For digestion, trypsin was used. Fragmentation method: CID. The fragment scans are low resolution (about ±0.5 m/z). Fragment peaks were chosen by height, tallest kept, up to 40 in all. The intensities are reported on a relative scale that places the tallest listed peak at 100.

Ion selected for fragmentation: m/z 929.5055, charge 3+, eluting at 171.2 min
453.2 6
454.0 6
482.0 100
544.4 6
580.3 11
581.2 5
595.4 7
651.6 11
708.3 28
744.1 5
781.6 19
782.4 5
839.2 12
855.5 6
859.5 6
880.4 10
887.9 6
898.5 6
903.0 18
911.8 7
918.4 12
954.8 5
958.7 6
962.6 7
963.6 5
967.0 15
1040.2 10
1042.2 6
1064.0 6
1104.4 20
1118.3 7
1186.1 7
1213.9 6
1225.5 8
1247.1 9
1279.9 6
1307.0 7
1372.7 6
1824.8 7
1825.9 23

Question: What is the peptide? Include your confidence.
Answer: (+229.16)-LK(+229.16)FDPELLFNQQFQYQNR
Chance of being right: 99%

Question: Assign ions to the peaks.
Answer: 482.0 b4^2; 708.3 y5; 1104.4 b14^2; 781.6 b9^2; 903.0 b11^2; 967.0 b12^2; 651.6 b7^2; 580.3 y4; 1040.2 b13^2; 1225.5 y9; 1824.8 y14; 962.6 b4; 1186.1 b15^2; 1372.7 y10; 963.6 b4 iso1

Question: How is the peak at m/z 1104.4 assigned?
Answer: The peak at m/z 1104.4 is assigned to b14^2, which represents the first 14 residues (LKFDPELLFNQQFQ), charge 2+.

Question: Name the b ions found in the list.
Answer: b4, b7, b9, b11, b12, b13, b14 and b15.

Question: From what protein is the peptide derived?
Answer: Prostaglandin G/H synthase 2 (Ptgs2, Q05769), residues 345 to 362.